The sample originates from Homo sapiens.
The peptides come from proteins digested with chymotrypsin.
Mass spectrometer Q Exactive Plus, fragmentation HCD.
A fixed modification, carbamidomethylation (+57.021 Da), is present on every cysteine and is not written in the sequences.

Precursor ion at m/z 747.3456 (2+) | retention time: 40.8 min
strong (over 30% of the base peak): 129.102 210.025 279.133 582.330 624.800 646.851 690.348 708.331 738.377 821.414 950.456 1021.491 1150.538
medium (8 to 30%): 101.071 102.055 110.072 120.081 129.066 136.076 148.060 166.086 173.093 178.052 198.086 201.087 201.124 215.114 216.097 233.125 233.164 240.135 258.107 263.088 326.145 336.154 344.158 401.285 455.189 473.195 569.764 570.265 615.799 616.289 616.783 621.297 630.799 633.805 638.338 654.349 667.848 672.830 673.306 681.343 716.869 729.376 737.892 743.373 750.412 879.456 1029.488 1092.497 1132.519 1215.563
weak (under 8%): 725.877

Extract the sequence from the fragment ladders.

The precursor's neutral mass is 1492.677 Da, given m/z 747.3456 and charge 2+.

y series, C-terminal end first, starting from the mass of water plus a proton (19.018):
y2 279.133: +260.115 = tentatively L/I + M(+15.99), or P + Y, order unknown
y3 336.154: +57.021 = G
y5 621.297: +285.143 = tentatively E + R, or V + W, order unknown
y6 708.331: +87.034 = S
y7 821.414: +113.083 = L/I
y8 950.456: +129.042 = E
y9 1021.491: +71.035 = A
y10 1150.538: +129.047 = E
What is left from the last y ion to MH+: 343.15 = a gap (residues unknown)

The b ions, taken from the N-terminus, build up from a proton (1.007):
b? 129.066: +128.059 = tentatively Q, or A + G, order unknown
b? 216.097: +87.031 = S
b? 344.158: +128.061 = Q
b? 473.195: +129.037 = E
b? 1029.488: +556.293 = a gap (residues unknown)
b? 1215.563: +186.075 = tentatively W, or A + D, or E + G, order unknown
Step from the final b ion to the whole peptide (MH+ - H2O): 260.11 = tentatively L/I + M(+15.99), or P + Y, order unknown

From b 1029.488, y 621.297 and the neutral mass: 156.09 = R
From b 1029.488, y 336.154 and the neutral mass: 129.05 = E

So far the sequence reads [gap 128.059]SQEAELSREG[gap 260.115], with masses in place of the unread parts. L stands for leucine or isoleucine, which have the same mass.

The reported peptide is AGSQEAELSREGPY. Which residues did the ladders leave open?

128.059 = AG (calculated 128.059)
260.115 = PY (calculated 260.116)
Total: 1492.679 Da calculated, 1492.677 Da from the precursor.

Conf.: 99%
Annotated peaks: [(101.071, "a2"), (102.055, "Imm-E"), (129.066, "b2"), (136.076, "Imm-Y"), (198.086, "b3-H2O"), (216.097, "b3"), (279.133, "y2"), (326.145, "b4-H2O"), (336.154, "y3"), (344.158, "b4"), (455.189, "b5-H2O"), (473.195, "b5"), (621.297, "y5"), (630.799, "y11-H2O^2"), (708.331, "y6"), (821.414, "y7"), (950.456, "y8"), (1021.491, "y9"), (1029.488, "b10"), (1132.519, "y10-H2O"), (1150.538, "y10"), (1215.563, "b12")]